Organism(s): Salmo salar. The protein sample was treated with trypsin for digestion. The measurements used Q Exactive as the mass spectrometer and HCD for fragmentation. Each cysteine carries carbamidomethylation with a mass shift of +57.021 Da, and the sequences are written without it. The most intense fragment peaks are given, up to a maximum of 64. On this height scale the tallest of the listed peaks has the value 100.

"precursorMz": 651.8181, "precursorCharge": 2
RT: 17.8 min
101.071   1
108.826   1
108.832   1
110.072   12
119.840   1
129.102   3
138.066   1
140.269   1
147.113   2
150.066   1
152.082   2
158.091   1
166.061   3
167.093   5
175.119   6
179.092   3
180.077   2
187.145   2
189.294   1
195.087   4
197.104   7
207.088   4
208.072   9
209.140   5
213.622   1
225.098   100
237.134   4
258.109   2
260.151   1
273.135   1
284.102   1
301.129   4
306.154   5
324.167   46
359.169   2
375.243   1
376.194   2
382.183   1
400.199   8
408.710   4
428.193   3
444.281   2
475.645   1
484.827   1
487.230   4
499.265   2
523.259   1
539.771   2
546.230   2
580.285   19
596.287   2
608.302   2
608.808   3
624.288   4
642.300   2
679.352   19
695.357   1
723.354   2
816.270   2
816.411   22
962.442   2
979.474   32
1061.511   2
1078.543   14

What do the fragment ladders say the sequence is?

Precursor record: m/z 651.8181 | charge 2+ | neutral mass 1301.622 Da.

We read the y series from the C-terminus, starting from water plus a proton (19.018):
y1 175.119: +156.101 = R
y3 376.194: +201.075 = maybe N + S; order not shown
y4 523.259: +147.065 = F
y5 580.285: +57.026 = G
y6 679.352: +99.067 = V
y7 816.411: +137.059 = H
y8 979.474: +163.063 = Y
y9 1078.543: +99.069 = V
Step from the last y ion to MH+: 224.09 = maybe H + S; order not shown

b ions: N-terminus first, starting mass one proton (1.007):
b2 225.098: +224.091 = maybe H + S; order not shown
b3 324.167: +99.069 = V
b4 487.230: +163.063 = Y
b5 624.288: +137.058 = H
b6 723.354: +99.066 = V

Sequence with mass gaps: [gap 224.091]VYHVGF[gap 201.075]R.

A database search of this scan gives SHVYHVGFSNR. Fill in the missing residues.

The gap of 224.091 is SH, calculated 224.091.
The gap of 201.075 is SN, calculated 201.075.
The peptide's calculated mass is 1301.627 Da.

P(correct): 0.99
Explained peaks: immonium H 110.072; y1-NH3+ 158.091; y1+ 175.119; a2+ 197.104; b2-H2O+ 207.088; internal HV-CO 209.140; b2+ 225.098; internal HV 237.134; internal YH-CO 273.135; internal YH 301.129; b3-H2O+ 306.154; b3+ 324.167; y3-NH3+ 359.169; y3+ 376.194; y7-NH3++ 400.199; y7++ 408.710; b4+ 487.230; internal VYHV 499.265; y4+ 523.259; y9++ 539.771; y5+ 580.285; y10++ 608.302; b5+ 624.288; y6+ 679.352; b6+ 723.354; y7+ 816.411; y8-NH3+ 962.442; y8+ 979.474; y9-NH3+ 1061.511; y9+ 1078.543